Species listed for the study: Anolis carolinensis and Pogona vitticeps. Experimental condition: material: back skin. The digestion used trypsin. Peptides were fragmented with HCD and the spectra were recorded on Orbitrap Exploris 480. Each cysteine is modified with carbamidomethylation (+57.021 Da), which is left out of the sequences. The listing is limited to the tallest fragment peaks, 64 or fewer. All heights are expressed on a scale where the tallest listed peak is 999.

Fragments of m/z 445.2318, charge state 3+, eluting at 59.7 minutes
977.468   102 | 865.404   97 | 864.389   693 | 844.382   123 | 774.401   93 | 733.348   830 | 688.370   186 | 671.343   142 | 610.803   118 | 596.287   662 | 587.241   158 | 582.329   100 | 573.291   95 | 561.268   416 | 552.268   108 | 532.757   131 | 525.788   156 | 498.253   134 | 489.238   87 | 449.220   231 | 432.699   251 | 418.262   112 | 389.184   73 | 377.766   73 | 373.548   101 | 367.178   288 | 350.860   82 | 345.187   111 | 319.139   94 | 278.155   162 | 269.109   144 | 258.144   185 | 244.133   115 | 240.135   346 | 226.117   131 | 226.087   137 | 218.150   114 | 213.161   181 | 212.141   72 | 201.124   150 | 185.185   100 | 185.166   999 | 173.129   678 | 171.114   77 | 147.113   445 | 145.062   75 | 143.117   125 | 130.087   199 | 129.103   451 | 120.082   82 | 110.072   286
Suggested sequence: IVGSIMHFGNMK, probability 0.99
PTMs: none
Calculated mass: 1332.6682 Da
Explained intensity: 76%
Backbone bonds with an ion: 10 of 11
Source protein: LOW QUALITY PROTEIN: myosin-7B (MYH7B, A0ABM5G4M9)
Protein's organism: Pogona vitticeps
Observed mass: 1332.674 Da
Order not fixed by the main ion series: G9-N10
Ion assignments:
- 147.113: y1
- 278.155: y2
- 449.220: y4
- 596.287: y5
- 733.348: y6
- 367.178: y6²⁺
- 864.389: y7
- 432.699: y7²⁺
- 977.468: y8
- 489.238: y8²⁺
- 532.757: y9²⁺
- 561.268: y10²⁺
- 610.803: y11²⁺
- 213.161: b2
- 129.103: y1-H2O
- 130.087: y1-NH3
- 185.166: a2
- 145.062: int. GS
- 173.129: int. SI-CO
- 201.124: int. SI
- 240.135: int. GSI-H2O
- 244.133: int. VGS
- 258.144: int. GSI
- 269.109: int. MH
- 319.139: int. FGN
- 389.184: int. GSIM
- 110.072: H immonium
- 120.082: F immonium